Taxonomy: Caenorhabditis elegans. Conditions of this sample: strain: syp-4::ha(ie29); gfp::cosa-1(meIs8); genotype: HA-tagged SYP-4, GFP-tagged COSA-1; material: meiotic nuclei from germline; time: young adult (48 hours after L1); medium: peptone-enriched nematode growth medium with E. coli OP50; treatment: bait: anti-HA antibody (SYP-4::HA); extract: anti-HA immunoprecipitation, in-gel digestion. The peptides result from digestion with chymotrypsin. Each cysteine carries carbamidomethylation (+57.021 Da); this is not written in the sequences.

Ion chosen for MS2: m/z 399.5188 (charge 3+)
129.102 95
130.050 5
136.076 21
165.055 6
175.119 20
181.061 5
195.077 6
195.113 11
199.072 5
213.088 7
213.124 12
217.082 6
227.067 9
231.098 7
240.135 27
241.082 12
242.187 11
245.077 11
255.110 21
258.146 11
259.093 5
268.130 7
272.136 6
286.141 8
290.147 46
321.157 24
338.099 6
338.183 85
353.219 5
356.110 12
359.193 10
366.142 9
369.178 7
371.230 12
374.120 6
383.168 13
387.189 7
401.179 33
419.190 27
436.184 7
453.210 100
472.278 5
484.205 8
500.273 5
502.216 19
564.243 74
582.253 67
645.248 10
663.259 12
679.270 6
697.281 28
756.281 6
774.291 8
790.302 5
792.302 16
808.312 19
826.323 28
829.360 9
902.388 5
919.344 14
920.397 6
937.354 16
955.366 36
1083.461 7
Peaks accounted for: 136.08 is imm(Y); 217.08 is internal ED-CO; 227.07 is internal ED-H2O; 231.10 is internal EE-CO; 240.14 is internal KE-H2O; 241.08 is internal EE-H2O; 242.19 is b2; 245.08 is internal ED; 258.15 is internal KE; 259.09 is internal EE; 272.14 is internal DR; 321.16 is y2-NH3; 338.18 is y2; 353.22 is b3-H2O; 356.11 is internal EED-H2O; 369.18 is internal KEE-H2O; 371.23 is b3; 374.12 is internal EED; 383.17 is internal EDR-H2O; 387.19 is internal KEE; 401.18 is internal EDR; 436.18 is y3-NH3; 453.21 is y3; 472.28 is a4; 500.27 is b4; 502.22 is internal KEED; 564.24 is y4-H2O; 582.25 is y4; 679.27 is y5-H2O; 697.28 is y5; 808.31 is y6-H2O; 826.32 is y6; 937.35 is y7-H2O; 955.37 is y7; 1083.46 is y8
Call: LKEEDEDRY - 99%
Modified residues: none
Molecular formula: C50H77N13O21
Calculated monoisotopic mass: 1195.5357 Da
Matched intensity: 65%
Backbone bonds with an ion: 7 of 8
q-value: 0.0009
Protein: Large ribosomal subunit protein uL18 (rpl-5, P49405)
Residues whose order the peaks leave open: R8-Y9